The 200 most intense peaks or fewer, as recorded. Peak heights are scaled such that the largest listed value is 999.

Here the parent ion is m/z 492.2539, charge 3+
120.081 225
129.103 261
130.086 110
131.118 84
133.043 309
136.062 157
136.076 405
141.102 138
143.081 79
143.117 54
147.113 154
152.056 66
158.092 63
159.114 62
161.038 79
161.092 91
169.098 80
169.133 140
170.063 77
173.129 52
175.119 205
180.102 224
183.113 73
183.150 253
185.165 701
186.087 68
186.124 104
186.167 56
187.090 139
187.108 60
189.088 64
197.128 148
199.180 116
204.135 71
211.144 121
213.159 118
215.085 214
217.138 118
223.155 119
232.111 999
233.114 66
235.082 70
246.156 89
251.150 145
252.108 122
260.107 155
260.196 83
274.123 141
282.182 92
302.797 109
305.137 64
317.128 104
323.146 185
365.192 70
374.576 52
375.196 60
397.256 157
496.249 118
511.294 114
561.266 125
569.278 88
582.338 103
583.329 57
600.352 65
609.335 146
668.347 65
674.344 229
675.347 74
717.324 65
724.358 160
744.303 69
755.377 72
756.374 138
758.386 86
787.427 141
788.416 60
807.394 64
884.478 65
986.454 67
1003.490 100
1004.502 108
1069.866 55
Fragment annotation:
* 147.11 = y1
* 260.20 = y2
* 397.26 = y3
* 511.29 = y4
* 582.34 = y5
* 1003.49 = y9
* 213.16 = b2
* 129.10 = y1-H2O
* 130.09 = y1-NH3
* 986.45 = y9-NH3
* 185.17 = a2
* 133.04 = immonium C(cam)
* 136.08 = immonium Y
* 186.17 = a2 isotope
* 1004.50 = y9 isotope
Candidate sequences:
1. VIC(+57.02)VGSNYANHIK (prob. 99%)
Modified residues: carbamidomethylation on C3; Molecular formula: C64H103N19O19S; Monoisotopic mass: 1473.7398 Da; Mass error: +0.0 ppm; Explained intensity: 26%; Stretches of unproven order: V1-I2, C3-V4, G5-Y8

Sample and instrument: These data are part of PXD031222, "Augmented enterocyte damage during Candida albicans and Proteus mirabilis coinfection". Organisms in this study: Candida albicans and Proteus mirabilis HI4320. Recorded for this sample: strain: HI4320; medium: KBM cell culture medium; treatment: none (unconditioned medium); time: 5 h. Digested with trypsin. Data were collected on Q Exactive HF.